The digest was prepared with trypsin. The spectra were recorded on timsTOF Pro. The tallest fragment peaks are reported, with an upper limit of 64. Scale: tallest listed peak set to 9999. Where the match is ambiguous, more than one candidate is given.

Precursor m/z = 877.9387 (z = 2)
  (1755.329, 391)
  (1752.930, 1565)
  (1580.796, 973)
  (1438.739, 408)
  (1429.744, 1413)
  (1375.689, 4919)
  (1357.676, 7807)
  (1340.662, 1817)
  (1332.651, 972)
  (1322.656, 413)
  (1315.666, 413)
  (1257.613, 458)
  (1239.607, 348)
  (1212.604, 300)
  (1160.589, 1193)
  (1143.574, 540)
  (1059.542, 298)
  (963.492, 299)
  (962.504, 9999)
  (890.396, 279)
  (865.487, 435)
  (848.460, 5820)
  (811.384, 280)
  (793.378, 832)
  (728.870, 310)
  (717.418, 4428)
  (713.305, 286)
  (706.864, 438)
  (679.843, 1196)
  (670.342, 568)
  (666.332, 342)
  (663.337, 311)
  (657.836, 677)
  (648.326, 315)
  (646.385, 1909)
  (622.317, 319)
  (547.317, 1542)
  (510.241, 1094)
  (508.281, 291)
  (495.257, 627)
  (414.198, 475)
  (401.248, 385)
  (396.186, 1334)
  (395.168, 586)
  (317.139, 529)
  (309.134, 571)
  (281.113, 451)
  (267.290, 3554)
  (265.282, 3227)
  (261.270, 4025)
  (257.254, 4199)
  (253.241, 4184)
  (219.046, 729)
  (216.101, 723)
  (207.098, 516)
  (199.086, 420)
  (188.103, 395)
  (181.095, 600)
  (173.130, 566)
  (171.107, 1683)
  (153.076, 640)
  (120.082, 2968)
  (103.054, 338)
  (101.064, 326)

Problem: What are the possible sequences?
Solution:
* [+304.2071]-NQVAMNPTNTVFD [0.99]

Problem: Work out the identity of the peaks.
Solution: b_6 = 962.504, b_10-H2O = 1357.676, b_5 = 848.460, b_10 = 1375.689, b_4 = 717.418, F immonium = 120.082, b_3 = 646.385, b_2 = 547.317, b_8 = 1160.589, y_7 = 793.378, b_8-NH3 = 1143.574, PTNT internal = 414.198, b_9-NH3 = 1257.613, y_2 = 281.113, b_7 = 1059.542, y_8-NH3 = 890.396